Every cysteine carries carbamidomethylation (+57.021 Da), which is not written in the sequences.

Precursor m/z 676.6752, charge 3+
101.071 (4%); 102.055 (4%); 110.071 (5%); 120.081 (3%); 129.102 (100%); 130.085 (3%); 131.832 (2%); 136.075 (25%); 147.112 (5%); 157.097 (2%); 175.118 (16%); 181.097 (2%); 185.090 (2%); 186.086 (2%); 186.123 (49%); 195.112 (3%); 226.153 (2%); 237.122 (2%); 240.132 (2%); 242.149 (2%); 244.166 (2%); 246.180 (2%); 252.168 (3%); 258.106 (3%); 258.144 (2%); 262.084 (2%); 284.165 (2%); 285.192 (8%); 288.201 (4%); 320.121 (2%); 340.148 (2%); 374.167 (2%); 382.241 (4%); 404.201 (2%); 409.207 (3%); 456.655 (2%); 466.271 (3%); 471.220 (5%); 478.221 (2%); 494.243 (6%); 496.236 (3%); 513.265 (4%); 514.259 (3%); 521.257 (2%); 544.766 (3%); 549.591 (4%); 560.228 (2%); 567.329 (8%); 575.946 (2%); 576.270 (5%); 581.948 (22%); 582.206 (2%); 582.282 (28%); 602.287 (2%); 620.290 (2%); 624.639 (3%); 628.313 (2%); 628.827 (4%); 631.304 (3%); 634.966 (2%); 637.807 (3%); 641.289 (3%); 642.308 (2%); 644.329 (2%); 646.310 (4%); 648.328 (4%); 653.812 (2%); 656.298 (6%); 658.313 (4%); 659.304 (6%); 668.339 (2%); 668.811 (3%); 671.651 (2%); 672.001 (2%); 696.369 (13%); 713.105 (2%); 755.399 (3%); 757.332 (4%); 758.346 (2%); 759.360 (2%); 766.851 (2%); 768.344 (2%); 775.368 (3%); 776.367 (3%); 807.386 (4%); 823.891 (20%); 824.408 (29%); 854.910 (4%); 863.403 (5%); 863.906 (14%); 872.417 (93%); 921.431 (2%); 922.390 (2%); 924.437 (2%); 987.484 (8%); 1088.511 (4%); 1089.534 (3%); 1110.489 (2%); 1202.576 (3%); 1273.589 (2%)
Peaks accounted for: a2 129.102, y14++ 872.417, int. GK 186.123, y14+++ iso1 582.282, imm. Y 136.075, y14+++ 581.948, y13++ 823.891, y1 175.118, y14-NH3++ 863.906, y5 696.369, y7 987.484, y4 567.329, b3 285.192, y7++ 494.243, int. PPFEAN 656.298, b15++ 863.403, int. PPFE 471.220, y6-NH3 807.386, b4 382.241, b12-NH3++ 658.313, b15-NH3++ 854.910, imm. Q 101.071, imm. E 102.055, y9 1202.576, imm. F 120.081, y3 466.271, b7 755.399, y8++ 544.766, int. QE 258.106, int. PP 195.112, y12++ 775.368, y6-NH3++ 404.201, b2 157.097, y12-NH3++ 766.851, int. KP 226.153, y10-H2O++ 628.313, int. PFE 374.167, int. AN 186.086, y4++ 284.165
Peptide call: VGKPPFEANTYQETYKR
Reliability: 0.99
Mods: none | Elemental formula: C92H138N24O28 | Monoisotopic mass: 2027.0112 Da | Precursor mass error: -3.7 ppm | Share of listed intensity explained: 72% | Source protein: Aurora kinase A (AURKA, O14965) | Precursor neutral mass: 2027.004 Da | Termini: one end was not made by the enzyme

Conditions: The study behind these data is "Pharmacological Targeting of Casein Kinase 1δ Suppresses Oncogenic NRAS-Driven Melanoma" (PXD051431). Taxon: Homo sapiens. Experimental condition: material: cells; treatment: bait: FLAG-S-USP46; extract: tandem affinity purification (anti-FLAG then S-protein). Digestion enzyme: trypsin. The mass spectrometer used was Q Exactive, with HCD as the fragmentation method.